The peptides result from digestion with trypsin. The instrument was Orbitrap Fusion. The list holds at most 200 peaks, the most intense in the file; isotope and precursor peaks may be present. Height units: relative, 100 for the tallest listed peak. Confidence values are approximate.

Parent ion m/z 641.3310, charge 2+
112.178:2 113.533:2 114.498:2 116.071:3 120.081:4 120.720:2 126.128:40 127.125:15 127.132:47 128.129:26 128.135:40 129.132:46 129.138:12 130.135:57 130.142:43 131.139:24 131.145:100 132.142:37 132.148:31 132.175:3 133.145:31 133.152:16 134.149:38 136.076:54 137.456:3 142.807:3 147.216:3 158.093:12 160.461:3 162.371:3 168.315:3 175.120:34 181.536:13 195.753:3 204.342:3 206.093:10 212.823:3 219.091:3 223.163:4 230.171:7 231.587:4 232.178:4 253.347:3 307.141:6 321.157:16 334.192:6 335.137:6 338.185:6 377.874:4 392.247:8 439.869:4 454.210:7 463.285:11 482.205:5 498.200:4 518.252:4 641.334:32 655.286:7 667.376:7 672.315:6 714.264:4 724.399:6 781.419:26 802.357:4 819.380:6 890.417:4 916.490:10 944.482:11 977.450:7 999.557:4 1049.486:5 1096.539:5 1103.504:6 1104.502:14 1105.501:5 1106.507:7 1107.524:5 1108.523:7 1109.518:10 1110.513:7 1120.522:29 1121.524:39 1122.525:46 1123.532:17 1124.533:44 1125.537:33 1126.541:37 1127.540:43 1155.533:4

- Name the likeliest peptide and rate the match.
  [TMTpro]-SAFGGGYYR
Est. probability: 0.99

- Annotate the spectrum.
  imm(F) = 120.081, tag reporter = 126.128, tag reporter = 127.125, tag reporter = 127.132, tag reporter = 128.129, tag reporter = 128.135, tag reporter = 129.132, tag reporter = 129.138, tag reporter = 130.135, tag reporter = 130.142, tag reporter = 131.139, tag reporter = 131.145, tag reporter = 132.142, tag reporter = 132.148, tag reporter = 133.145, tag reporter = 133.152, tag reporter = 134.149, imm(Y) = 136.076, y1-NH3 = 158.093, y1 = 175.120, y2-NH3 = 321.157, GGGY internal = 335.137, y2 = 338.185, b1 = 392.247, b2 = 463.285, precursor 2+ = 641.334, y6-NH3 = 655.286, b4 = 667.376, y6 = 672.315, b5 = 724.399, b6 = 781.419, y7-NH3 = 802.357, y7 = 819.380, y8 = 890.417, a7 = 916.490, b7 = 944.482